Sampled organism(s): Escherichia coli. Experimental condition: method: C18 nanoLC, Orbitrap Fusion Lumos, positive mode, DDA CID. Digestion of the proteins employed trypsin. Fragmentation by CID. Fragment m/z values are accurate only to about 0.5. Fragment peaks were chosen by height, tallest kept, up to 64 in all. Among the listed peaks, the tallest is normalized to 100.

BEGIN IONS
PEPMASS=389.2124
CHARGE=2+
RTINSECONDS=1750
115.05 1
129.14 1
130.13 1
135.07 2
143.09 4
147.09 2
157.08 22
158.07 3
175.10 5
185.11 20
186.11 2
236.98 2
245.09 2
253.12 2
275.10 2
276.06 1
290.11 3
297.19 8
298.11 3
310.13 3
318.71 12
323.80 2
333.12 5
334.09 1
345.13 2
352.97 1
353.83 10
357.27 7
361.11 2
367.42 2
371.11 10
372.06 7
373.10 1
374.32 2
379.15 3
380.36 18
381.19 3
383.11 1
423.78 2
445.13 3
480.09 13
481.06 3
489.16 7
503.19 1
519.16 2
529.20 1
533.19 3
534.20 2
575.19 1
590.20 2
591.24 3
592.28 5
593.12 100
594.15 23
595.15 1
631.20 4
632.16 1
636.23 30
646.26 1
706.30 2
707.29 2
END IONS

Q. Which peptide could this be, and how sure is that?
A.
#1 ALLM[Oxidation]GEK | firm

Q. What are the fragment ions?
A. y5+ = 593.12, y5+ isotope = 594.15, a2+ = 157.08, b2+ = 185.11, prec-H2O++ = 380.36, y4+ = 480.09, y6++ = 353.83, y5++ = 297.19, y3+ = 333.12, b6+ = 631.20, b3+ = 298.11, b4+ = 445.13, y4+ isotope = 481.06, y1+ = 147.09, y6+ = 706.30, b6+ isotope = 632.16

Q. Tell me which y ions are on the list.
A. y1, y3, y4, y5 and y6.

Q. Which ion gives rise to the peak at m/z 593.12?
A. m/z 593.12 = y5+; the last 5 residues (LMGEK), charge 1+.

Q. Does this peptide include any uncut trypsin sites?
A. No site was missed.

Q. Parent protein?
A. Multiphosphoryl transfer protein (fruB, P69812), residues 137 to 143.